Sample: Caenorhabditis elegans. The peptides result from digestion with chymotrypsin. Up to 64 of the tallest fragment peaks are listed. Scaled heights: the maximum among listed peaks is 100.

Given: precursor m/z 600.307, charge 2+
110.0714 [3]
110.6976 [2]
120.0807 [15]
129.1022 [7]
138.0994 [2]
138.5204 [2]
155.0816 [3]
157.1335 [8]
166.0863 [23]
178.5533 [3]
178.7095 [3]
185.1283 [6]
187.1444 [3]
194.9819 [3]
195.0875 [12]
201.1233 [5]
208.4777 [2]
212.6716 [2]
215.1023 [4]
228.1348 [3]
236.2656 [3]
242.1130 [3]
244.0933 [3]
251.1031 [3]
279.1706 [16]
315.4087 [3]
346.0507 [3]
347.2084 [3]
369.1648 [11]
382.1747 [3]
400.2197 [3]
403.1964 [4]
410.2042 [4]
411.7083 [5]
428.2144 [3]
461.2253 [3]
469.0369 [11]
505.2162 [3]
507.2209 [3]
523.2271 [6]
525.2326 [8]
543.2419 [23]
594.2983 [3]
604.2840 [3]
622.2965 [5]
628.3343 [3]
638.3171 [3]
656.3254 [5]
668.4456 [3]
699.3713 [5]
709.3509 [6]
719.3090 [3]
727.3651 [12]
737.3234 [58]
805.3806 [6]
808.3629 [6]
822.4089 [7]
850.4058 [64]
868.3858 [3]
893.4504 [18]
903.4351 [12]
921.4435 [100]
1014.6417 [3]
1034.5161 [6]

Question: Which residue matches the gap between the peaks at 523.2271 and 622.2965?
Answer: The match is valine (V): gap 99.0694, residue mass 99.0684.

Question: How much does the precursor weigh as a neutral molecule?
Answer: Take the m/z, subtract 1.00728, multiply what remains by 2, and you get 1198.599 Da.

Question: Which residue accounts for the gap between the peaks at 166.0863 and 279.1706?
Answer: Observed difference: 113.0843. Matching residue: leucine or isoleucine (L/I). Residue mass: 113.0841.

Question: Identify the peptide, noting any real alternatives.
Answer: {"GHPGSSVDLAIF": "high"}

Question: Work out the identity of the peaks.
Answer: 166.0863 -> y1 +F; 279.1706 -> y2 +I; 195.0875 -> b2 +GH; 523.2271 -> b6; 622.2965 -> b7 +V; 737.3234 -> b8 +D; 369.1648 -> b8++; 850.4058 -> b9 +L; 921.4435 -> b10 +A; 461.2253 -> b10++; 505.2162 -> b6-H2O; 604.2840 -> b7-H2O; 719.3090 -> b8-H2O; 903.4351 -> b10-H2O; 594.2983 -> a7; 822.4089 -> a9; 893.4504 -> a10; 155.0816 -> int(PG); 157.1335 -> int(LA-CO); 185.1283 -> int(LA); 215.1023 -> int(VD); 242.1130 -> int(PGS); 428.2144 -> int(PGSSV); 543.2419 -> int(PGSSVD); 110.0714 -> immonium H; 120.0807 -> immonium F

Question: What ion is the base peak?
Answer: m/z 921.4435 is assigned as b10, that is, the first 10 residues (GHPGSSVDLA), charge 1+.

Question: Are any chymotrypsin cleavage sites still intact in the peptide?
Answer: 1; cleavage was missed after L9.